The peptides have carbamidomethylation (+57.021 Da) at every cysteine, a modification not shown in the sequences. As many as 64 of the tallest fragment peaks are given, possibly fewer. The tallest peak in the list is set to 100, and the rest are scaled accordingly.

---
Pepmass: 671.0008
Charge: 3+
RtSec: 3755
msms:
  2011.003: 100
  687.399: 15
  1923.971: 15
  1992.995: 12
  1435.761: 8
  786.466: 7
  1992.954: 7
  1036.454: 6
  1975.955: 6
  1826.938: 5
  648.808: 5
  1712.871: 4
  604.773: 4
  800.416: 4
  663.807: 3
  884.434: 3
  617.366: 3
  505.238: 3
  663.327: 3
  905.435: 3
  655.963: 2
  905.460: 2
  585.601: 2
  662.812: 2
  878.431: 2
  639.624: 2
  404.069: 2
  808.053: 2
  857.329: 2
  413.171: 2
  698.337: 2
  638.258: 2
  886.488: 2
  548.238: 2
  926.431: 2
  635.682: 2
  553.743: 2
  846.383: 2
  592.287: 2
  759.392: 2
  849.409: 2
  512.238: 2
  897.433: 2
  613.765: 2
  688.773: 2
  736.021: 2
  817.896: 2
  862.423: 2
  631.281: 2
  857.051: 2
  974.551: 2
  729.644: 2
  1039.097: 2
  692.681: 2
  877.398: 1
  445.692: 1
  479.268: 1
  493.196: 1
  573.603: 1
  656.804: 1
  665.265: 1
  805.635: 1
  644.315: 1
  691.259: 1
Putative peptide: SPNNYGKFESTVAQILDK
How sure: confident
Monoisotopic mass: 2010.0058 Da; Share of listed intensity explained: 59%; Bond coverage: 9 of 17; Order not fixed by the main ion series: G6-E9, S10-T11, Q14-K18
Identified fragments: y6 = 687.399; y7 +V = 786.466; y9 +ST = 974.551; y13 = 1435.761; y15 +NY = 1712.871; y16 +N = 1826.938; y17 +P = 1923.971; b4 = 413.171; b12^2+ = 662.812; b13^2+ +A = 698.337; y9-NH3^2+ = 479.268; y16-NH3^2+ = 905.460; b10-H2O^2+ = 553.743; b11-NH3^2+ = 604.773; precursor = 2011.003

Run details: The digesting enzyme was trypsin.